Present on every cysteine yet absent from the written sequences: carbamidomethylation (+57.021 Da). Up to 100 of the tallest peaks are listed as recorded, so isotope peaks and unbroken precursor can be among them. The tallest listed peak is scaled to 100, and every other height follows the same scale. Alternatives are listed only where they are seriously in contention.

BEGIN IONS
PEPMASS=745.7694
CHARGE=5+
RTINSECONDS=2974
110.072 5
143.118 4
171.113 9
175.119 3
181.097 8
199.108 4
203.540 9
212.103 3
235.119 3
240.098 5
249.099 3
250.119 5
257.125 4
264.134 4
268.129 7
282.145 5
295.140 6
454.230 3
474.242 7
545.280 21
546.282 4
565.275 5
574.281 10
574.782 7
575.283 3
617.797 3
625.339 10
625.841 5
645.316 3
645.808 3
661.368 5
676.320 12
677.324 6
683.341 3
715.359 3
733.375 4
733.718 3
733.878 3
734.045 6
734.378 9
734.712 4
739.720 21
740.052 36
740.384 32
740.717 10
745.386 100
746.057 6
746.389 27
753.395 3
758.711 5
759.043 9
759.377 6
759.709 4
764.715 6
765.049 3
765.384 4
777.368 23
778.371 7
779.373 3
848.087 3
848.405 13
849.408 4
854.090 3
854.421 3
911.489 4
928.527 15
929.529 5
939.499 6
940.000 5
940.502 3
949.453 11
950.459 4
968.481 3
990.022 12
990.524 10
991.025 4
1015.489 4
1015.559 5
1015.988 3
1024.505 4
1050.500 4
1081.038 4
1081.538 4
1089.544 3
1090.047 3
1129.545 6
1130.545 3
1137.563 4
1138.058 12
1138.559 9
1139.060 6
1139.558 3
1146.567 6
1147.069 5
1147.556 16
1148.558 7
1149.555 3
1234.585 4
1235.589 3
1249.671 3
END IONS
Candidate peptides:
1) QHSNPGHAGPFPVVSVHNTTINPTSPTTATMANANR with an M+1 precursor | 0.90
Modifications: none | Elemental formula: C158H247N51O52S | Share of listed intensity explained: 39% | Bonds covered: 12 of 35 | Organism: Homo sapiens | Order not fixed by the main ion series: Q1-I21, P23-T24, N33-N35
Peak assignments: y1 +R at 175.119; y4 +NAN at 474.242; y5 +A at 545.280; y6 +M at 676.320; y7 +T at 777.368; y8 +A at 848.405; y9 +T at 949.453; y10 +T at 1050.500; y11 +P at 1147.556; y11++ at 574.281; y12 +S at 1234.585; y12++ at 617.797; b21++ at 1089.544; b22++ +N at 1146.567; b22+++ at 764.715; y11-H2O at 1129.545; y11-H2O++ at 565.275; b2-NH3 at 249.099; b21-NH3++ at 1081.038; b22-H2O++ at 1137.563; b22-NH3++ at 1138.058; int(PT-CO) at 171.113; int(PT-H2O) at 181.097; int(PT) at 199.108; int(NP) at 212.103; int(ANA) at 257.125; immonium H at 110.072; y5 iso1 at 546.282; y11++ iso1 at 574.782; y11++ iso2 at 575.283; y6 iso1 at 677.324; b22+++ iso1 at 765.049; b22+++ iso2 at 765.384; y7 iso1 at 778.371; y7 iso2 at 779.373; y8 iso1 at 849.408; y9 iso1 at 950.459; b21-NH3++ iso1 at 1081.538; b21++ iso1 at 1090.047; y11-H2O iso1 at 1130.545; b22-NH3++ iso1 at 1138.559; b22-NH3++ iso2 at 1139.060; b22-NH3++ iso3 at 1139.558; b22++ iso1 at 1147.069; y11 iso1 at 1148.558; y11 iso2 at 1149.555; y12 iso1 at 1235.589

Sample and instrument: The origin of the sample is Homo sapiens. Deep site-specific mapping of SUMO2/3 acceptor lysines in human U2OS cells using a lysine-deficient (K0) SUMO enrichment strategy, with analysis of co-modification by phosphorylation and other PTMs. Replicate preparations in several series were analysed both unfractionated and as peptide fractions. U2OS cells expressing lysine-deficient tagged SUMO; SUMO conjugates purified, digested, SUMO-modified peptides enriched and analysed unfractionated and in fractions by nanoLC-MS/MS on a Q Exactive HF. Recorded for this sample: strain: U2OS; material: cells; method: Q Exactive HF. Enzymatic digestion was performed using trypsin. Fragmentation by HCD.